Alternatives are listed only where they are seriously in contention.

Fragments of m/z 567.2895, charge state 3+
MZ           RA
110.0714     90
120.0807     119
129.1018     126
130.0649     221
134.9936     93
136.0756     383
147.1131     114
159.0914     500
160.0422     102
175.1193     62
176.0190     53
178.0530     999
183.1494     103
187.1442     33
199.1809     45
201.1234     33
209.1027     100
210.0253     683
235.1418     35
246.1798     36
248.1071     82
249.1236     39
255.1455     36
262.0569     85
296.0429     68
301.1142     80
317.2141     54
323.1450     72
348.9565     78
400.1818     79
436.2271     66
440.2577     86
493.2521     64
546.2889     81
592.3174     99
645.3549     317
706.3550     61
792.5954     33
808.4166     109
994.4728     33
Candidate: AHNLGVNWYVNDAVK (almost certain)
Theoretical neutral mass: 1698.8478 Da
Backbone bonds with an ion: 12 of 14
Peak labels:
147.1131,y1
246.1798,y2
317.2141,y3
546.2889,y5
645.3549,y6
808.4166,y7
209.1027,b2
323.1450,b3
436.2271,b4
493.2521,b5
592.3174,b6
706.3550,b7
129.1018,y1-H2O
301.1142,int(NDA)
400.1818,int(VNDA)
110.0714,imm(H)
136.0756,imm(Y)
159.0914,imm(W)

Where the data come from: Proteins were cut into peptides with trypsin. Note that the instrument was Orbitrap Fusion. Peaks come from MaxQuant's processed lists, in which most multiply charged fragments are given as 1+.